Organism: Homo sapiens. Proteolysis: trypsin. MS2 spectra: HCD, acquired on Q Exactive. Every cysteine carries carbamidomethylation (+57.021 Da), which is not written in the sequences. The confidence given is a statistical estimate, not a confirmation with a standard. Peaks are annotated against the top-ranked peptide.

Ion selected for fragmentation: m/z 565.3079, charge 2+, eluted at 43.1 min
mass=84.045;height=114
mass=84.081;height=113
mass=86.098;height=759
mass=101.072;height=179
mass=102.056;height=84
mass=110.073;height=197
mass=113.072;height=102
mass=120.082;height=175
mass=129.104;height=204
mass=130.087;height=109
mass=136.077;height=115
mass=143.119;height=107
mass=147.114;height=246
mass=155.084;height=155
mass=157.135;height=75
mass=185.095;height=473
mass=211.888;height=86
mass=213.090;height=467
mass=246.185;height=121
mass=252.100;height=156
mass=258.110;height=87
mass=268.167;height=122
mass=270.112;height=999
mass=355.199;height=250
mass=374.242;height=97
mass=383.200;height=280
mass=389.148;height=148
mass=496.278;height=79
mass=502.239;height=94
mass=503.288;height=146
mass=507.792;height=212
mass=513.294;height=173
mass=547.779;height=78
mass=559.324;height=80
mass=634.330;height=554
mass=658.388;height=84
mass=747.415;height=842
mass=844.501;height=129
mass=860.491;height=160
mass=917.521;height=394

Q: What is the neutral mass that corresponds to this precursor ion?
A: The calculation (m/z − 1.00728) × 2 returns 1128.601 Da.

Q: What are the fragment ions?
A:
imm E-H2O 84.05
imm K-NH3 84.08
imm L/I 86.10
imm Q 101.07
imm E 102.06
y1-H2O 129.10
y1-NH3 130.09
y1 147.11
internal PG 155.08
a2 185.10
b2 213.09
y2 246.19
b3-H2O 252.10
internal EQ 258.11
internal PGL 268.17
b3 270.11
a4 355.20
y3 374.24
b4 383.20
b5 496.28
internal IMEQ 502.24
y4 503.29
y9²⁺ 507.79
y5 634.33
y6 747.42
y7 860.49
y8 917.52

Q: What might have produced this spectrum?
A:
#1 DPGLIMEQVK (99%)

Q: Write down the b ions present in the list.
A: b2, b3, b4 and b5.

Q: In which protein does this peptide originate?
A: Mitochondrial import inner membrane translocase subunit Tim13 (TIMM13, Q9Y5L4), residues 18 to 27.

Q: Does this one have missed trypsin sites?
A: None present.